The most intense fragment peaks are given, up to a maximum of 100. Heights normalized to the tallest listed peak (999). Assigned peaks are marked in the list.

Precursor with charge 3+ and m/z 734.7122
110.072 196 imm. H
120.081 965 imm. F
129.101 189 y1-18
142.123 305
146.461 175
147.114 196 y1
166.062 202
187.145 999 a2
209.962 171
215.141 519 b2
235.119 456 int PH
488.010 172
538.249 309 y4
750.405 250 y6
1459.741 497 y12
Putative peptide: ITFFPHPDIQQQIVDFEK 90%
PTMs: none; Molecular formula: C104H152N24O29; Explained intensity: 82%; Cleavages seen: 5 of 17; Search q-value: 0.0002; Order not shown by the fragments: I1-T2, F3-H6, P7-Q12, I13-V14, D15-E17

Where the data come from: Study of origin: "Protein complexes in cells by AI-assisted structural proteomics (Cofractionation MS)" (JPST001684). Taxonomy: Bacillus subtilis subsp. subtilis str. 168. Conditions of this sample: strain: 168. The peptides come from proteins digested with trypsin. The mass spectrometer was Q Exactive.